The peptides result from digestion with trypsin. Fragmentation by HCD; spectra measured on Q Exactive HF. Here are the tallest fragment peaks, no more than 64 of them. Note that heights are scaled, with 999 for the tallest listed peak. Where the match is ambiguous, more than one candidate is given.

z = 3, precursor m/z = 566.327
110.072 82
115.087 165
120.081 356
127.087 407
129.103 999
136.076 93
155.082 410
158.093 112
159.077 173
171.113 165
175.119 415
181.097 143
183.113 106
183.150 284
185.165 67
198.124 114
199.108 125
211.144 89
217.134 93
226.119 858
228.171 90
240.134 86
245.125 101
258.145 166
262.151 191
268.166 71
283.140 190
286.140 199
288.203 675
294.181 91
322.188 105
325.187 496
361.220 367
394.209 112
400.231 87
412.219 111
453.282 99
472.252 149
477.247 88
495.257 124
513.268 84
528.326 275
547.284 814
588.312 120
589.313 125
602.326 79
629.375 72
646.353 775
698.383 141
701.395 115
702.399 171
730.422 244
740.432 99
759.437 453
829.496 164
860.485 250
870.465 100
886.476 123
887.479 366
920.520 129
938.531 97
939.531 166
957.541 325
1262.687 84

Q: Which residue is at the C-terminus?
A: R = arginine.

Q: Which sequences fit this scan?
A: KVPQVSTPTLVE(cam)VSR
Certainty: 90%

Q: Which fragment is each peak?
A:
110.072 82 ?
115.087 165 ?
120.081 356 ?
127.087 407 ?
129.103 999 ?
136.076 93 ?
155.082 410 ?
158.093 112 y1-NH3
159.077 173 ?
171.113 165 ?
175.119 415 y1
181.097 143 ?
183.113 106 ?
183.150 284 ?
185.165 67 ?
198.124 114 ?
199.108 125 ?
211.144 89 b2-NH3
217.134 93 ?
226.119 858 ?
228.171 90 b2
240.134 86 ?
245.125 101 y2-NH3
258.145 166 ?
262.151 191 y2
268.166 71 b5-NH3²⁺
283.140 190 ?
286.140 199 int(STP)
288.203 675 ?
294.181 91 ?
322.188 105 ?
325.187 496 int(VPQ)
361.220 367 y3
394.209 112 ?
400.231 87 ?
412.219 111 int(PQVS)
453.282 99 b4
472.252 149 ?
477.247 88 ?
495.257 124 ?
513.268 84 int(PQVST)
528.326 275 ?
547.284 814 y4
588.312 120 ?
589.313 125 ?
602.326 79 ?
629.375 72 ?
646.353 775 y5
698.383 141 ?
701.395 115 ?
702.399 171 ?
730.422 244 ?
740.432 99 b7
759.437 453 y6
829.496 164 ?
860.485 250 y7
870.465 100 ?
886.476 123 ?
887.479 366 ?
920.520 129 b9-H2O
938.531 97 b9
939.531 166 y8-H2O
957.541 325 y8
1262.687 84 ?

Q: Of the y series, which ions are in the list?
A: y1, y2, y3, y4, y5, y6, y7 and y8.